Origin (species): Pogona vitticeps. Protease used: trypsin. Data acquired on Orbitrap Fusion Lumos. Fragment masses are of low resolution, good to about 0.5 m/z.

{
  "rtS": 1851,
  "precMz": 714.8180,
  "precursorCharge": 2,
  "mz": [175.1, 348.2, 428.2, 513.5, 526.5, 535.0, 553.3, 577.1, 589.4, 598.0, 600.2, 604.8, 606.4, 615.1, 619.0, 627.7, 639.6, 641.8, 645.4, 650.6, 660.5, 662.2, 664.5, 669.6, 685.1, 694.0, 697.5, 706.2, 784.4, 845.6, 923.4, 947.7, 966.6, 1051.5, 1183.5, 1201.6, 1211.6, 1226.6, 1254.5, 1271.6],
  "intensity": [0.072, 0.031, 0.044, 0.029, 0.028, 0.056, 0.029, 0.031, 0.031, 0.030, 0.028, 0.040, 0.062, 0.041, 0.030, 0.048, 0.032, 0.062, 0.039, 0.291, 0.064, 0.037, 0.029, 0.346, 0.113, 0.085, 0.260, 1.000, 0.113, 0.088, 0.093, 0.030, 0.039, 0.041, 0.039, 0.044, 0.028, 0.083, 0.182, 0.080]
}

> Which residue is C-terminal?
R, that is, arginine.

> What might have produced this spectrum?
EAC[Carbamidomethyl]KRAC[Carbamidomethyl]C[Carbamidomethyl]FAR [firm, 99%]

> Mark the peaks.
175.1 (y1), 535.0 (y8^2), 553.3 (y4), 645.4 (b5), 650.6 (y10^2), 706.2 (parent-H2O^2), 784.4 (y6), 923.4 (y7-NH3), 1051.5 (y8-NH3), 1183.5 (b9), 1211.6 (y9-NH3), 1226.6 (a10), 1254.5 (b10)